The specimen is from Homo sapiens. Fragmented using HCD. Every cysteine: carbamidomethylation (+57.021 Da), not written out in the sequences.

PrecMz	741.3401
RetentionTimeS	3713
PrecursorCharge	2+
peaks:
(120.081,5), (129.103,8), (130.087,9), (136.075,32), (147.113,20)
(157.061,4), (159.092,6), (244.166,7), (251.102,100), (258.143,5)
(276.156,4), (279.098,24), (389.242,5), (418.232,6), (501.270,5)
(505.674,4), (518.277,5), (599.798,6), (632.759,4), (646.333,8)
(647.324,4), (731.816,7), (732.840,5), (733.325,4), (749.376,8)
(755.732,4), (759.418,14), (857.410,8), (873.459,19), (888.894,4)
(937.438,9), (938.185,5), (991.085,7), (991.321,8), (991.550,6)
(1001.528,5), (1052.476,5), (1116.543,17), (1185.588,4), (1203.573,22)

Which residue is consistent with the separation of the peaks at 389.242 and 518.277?
Difference 129.035, in line with glutamate (E) (residue mass 129.043).

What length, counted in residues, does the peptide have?
12 amino acid residues.

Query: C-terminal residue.
Lysine [K].

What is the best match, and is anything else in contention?
* DYSDQNLQELEK	99%

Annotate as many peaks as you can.
129.103 = y_1-H2O, 130.087 = y_1-NH3, 136.075 = Y immonium, 147.113 = y_1, 251.102 = a_2, 258.143 = y_2-H2O, 276.156 = y_2, 279.098 = b_2, 389.242 = y_3, 501.270 = y_8++, 518.277 = y_4, 646.333 = y_5, 732.840 = parent-NH3++, 759.418 = y_6, 873.459 = y_7, 1001.528 = y_8, 1116.543 = y_9, 1185.588 = y_10-H2O, 1203.573 = y_10